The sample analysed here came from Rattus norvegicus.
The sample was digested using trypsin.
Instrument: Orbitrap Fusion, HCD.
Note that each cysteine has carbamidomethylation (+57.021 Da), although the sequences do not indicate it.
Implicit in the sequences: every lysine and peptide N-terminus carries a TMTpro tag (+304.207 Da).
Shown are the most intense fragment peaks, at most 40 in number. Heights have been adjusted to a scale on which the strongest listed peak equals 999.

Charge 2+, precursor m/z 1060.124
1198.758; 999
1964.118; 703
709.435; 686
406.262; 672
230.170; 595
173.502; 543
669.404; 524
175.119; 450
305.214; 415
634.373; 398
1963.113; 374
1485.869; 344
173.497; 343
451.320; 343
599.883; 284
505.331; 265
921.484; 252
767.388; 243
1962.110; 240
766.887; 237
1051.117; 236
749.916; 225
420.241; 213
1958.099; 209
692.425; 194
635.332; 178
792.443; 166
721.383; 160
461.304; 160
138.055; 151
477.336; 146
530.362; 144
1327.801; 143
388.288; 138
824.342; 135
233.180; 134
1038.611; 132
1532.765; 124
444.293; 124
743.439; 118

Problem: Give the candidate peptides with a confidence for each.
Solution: TVEGTEPKPQGVIR (very high, 99%)

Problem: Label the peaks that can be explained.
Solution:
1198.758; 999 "y8"
1964.118; 703 "none"
709.435; 686 "none"
406.262; 672 "b1"
230.170; 595 "none"
173.502; 543 "none"
669.404; 524 "y6"
175.119; 450 "y1"
305.214; 415 "cleaved tag"
634.373; 398 "b3"
1963.113; 374 "none"
1485.869; 344 "y11"
173.497; 343 "none"
451.320; 343 "none"
599.883; 284 "y8(2+)"
505.331; 265 "b2"
921.484; 252 "b6"
767.388; 243 "none"
1962.110; 240 "none"
766.887; 237 "none"
1051.117; 236 "p-18(2+)"
749.916; 225 "none"
420.241; 213 "none"
1958.099; 209 "none"
692.425; 194 "none"
635.332; 178 "none"
792.443; 166 "b5"
721.383; 160 "none"
461.304; 160 "none"
138.055; 151 "none"
477.336; 146 "a2"
530.362; 144 "internal PK"
1327.801; 143 "y9"
388.288; 138 "none"
824.342; 135 "none"
233.180; 134 "none"
1038.611; 132 "none"
1532.765; 124 "none"
444.293; 124 "y4"
743.439; 118 "y11(2+)"